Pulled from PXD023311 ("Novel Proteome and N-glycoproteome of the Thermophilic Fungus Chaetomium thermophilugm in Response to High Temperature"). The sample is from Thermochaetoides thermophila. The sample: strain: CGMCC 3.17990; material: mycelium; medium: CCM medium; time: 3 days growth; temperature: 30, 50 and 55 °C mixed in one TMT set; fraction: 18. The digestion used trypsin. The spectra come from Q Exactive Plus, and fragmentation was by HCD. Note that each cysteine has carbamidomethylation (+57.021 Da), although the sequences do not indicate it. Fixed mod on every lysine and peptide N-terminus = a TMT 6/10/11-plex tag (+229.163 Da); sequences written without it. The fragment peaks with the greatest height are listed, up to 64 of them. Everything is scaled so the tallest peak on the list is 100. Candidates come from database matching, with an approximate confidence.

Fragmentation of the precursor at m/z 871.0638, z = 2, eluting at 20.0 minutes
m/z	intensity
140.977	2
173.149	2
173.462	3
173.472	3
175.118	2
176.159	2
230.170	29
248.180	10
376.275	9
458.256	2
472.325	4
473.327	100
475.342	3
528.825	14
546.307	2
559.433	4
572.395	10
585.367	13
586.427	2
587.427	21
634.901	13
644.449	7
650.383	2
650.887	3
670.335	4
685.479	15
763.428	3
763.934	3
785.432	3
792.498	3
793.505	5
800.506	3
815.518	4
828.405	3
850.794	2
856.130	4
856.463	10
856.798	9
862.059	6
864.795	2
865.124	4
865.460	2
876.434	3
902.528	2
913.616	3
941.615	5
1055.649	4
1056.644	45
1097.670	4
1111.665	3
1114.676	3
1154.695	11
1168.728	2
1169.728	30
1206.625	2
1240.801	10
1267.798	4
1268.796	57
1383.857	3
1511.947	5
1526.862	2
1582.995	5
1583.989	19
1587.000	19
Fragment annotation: 230.170 = tag ion | 376.275 = y1 | 473.327 = y2 | 528.825 = b6++ | 559.433 = a1 | 572.395 = y3 | 585.367 = b7++ | 587.427 = b1 | 634.901 = b8++ | 644.449 = b2 | 685.479 = y4 | 800.506 = y5 | 862.059 = parent-H2O++ | 913.616 = a5 | 941.615 = b5 | 1056.644 = b6 | 1097.670 = y8 | 1154.695 = y9 | 1169.728 = b7 | 1240.801 = a8 | 1268.796 = b8
Call: KGPSLDIVPK
Match confidence: almost certain, 99%
PTMs: only the fixed ones
Theoretical neutral mass: 1740.1118 Da
Precursor mass error: +0.7 ppm
Matched intensity: 69%
Bonds covered: 7 of 9
Species: Chaetomium thermophilum
Observed mass: 1740.113 Da